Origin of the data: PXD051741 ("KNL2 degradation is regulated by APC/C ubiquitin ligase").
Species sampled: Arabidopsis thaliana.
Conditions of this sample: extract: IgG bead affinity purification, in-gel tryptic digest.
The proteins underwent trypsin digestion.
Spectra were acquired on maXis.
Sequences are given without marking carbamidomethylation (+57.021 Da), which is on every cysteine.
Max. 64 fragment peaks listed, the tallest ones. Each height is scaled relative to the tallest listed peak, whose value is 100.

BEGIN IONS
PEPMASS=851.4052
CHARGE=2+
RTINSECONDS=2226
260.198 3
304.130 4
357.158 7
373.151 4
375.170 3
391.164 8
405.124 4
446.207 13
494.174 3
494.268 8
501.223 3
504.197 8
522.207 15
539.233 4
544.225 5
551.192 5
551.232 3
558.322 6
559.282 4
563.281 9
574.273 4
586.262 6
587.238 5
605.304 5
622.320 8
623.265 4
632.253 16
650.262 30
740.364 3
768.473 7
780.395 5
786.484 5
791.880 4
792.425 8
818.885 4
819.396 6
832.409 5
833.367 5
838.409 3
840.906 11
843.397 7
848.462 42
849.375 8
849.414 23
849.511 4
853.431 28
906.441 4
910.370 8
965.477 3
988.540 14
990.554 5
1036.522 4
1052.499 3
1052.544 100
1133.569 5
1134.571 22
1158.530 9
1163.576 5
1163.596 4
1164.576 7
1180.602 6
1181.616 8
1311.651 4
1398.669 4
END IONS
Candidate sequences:
  VGM(+15.99)SMQPYGIQSM(+15.99)LK [98%]
Modified residues: oxidation on M3 and oxidation on M13
Elemental formula: C72H120N18O23S3
Theoretical neutral mass: 1700.7936 Da
Mass error: +1.3 ppm
Share of listed intensity explained: 48%
Assignments:
mz,ion
260.198,y2
304.130,b3
357.158,internal MQP
373.151,b4-H2O
391.164,b4
494.174,internal M(+15.99)SMQ
494.268,y4
504.197,b5-H2O
522.207,b5
558.322,y5-CH4SO
586.262,b6-CH4SO
605.304,y5-NH3
622.320,y5
632.253,b6-H2O
650.262,b6
792.425,y7
910.370,b8
988.540,y9-CH4SO
1052.544,y9
1163.576,y10-NH3
1180.602,y10
1311.651,y11
1398.669,y12